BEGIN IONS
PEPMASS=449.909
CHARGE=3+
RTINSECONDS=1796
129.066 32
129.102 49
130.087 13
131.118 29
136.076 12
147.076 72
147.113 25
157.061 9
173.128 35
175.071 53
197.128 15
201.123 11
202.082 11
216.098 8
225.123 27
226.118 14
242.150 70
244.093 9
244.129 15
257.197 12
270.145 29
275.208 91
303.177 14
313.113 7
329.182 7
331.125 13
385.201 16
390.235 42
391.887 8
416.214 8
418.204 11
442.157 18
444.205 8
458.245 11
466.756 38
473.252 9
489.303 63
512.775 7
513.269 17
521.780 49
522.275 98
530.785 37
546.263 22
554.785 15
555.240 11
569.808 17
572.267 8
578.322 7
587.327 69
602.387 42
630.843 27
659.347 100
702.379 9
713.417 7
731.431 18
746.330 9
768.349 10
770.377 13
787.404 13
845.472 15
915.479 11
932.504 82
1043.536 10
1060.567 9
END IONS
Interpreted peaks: y1 = 147.11, y2 = 275.21, y3 = 390.24, y4 = 489.30, y5 = 602.39, y6 = 731.43, y7 = 845.47, y8 = 932.50, y8(2+) = 466.76, y9 = 1060.57, y9(2+) = 530.79, y10(2+) = 587.33, y10(3+) = 391.89, y11(2+) = 630.84, b2 = 175.07, b4 = 416.21, b7 = 746.33, y1-H2O = 129.10, y1-NH3 = 130.09, y2-H2O = 257.20, y6-H2O = 713.42, y8-NH3 = 915.48, y8-NH3(2+) = 458.25, y9-NH3 = 1043.54, y9-H2O(2+) = 521.78, y9-NH3(2+) = 522.28, y10-H2O(2+) = 578.32, b2-H2O = 157.06, b3-H2O = 270.15, a2 = 147.08, SL-CO internal = 173.13, SL internal = 201.12, SN internal = 202.08, QS internal = 216.10, LQ internal = 242.15, NE internal = 244.09, DK internal = 244.13, SNE-H2O internal = 313.11, SLQ internal = 329.18, SNE internal = 331.13
Leading candidate: SSLQSNELVDKK, 0.99
Modifications: none
Formula: C56H98N16O22
Monoisotopic mass: 1346.7042 Da
Matched intensity: 73%
Protein match: Zinc finger CCHC domain-containing protein 7 (ZCCHC7, Q8N3Z6)
Position in protein: 121-132
Protein's organism: Homo sapiens
Observed mass: 1346.705 Da
Order taken from the database: none

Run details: Source species: Homo sapiens. MS2 fragmentation method: HCD.